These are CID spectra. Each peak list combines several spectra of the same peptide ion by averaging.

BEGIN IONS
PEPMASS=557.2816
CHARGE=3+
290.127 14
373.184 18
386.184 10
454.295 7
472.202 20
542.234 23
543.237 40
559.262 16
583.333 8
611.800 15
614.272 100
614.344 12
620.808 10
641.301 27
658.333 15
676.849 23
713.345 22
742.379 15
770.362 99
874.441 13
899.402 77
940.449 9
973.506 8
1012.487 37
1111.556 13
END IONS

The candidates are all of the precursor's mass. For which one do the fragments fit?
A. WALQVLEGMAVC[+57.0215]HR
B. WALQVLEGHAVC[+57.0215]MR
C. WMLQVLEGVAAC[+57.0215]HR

Which one? C, WMLQVLEGVAAC[+57.0215]HR.

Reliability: 0.99
Interpreted peaks: {"472.202": "y3", "543.237": "y4", "614.272": "y5", "713.345": "y6", "770.362": "y7", "899.402": "y8", "1012.487": "y9", "1111.556": "y10", "676.849": "y12++", "559.262": "b4", "658.333": "b5", "611.800": "y11-NH3++", "542.234": "b4-NH3", "641.301": "b5-NH3", "940.449": "b8-NH3", "290.127": "a2", "373.184": "int(MLQ)", "454.295": "int(LQVL)"}